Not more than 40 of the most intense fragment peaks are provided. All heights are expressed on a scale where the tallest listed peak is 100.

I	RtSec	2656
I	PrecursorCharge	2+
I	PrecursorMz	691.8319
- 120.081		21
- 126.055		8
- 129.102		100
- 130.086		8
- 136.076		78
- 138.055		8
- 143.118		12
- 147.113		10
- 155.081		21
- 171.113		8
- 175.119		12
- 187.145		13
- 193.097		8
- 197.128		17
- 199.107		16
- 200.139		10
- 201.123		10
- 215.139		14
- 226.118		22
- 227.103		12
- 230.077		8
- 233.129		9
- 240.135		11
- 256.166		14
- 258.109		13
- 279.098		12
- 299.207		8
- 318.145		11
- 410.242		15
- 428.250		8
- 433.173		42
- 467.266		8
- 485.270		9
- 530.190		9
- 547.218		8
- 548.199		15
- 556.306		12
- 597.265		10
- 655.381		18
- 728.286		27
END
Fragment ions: 728.286 [y6] | 171.113 [b2] | 299.207 [b3] | 428.250 [b4] | 556.306 [b5] | 655.381 [b6] | 279.098 [y2-NH3] | 410.242 [b4-H2O] | 143.118 [a2] | 318.145 [PGY internal] | 433.173 [PGYD internal] | 485.270 [KEQV internal] | 547.218 [PGYDN internal] | 136.076 [Y immonium]
Ranking:
- GLKEQVPGYDNY (likely)

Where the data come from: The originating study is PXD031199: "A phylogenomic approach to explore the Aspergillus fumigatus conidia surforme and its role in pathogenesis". Conditions of this sample: material: conidial surface peptides (trypsin shaving); medium: potato dextrose agar. Protein cleavage by trypsin. Instrument used: Q Exactive HF.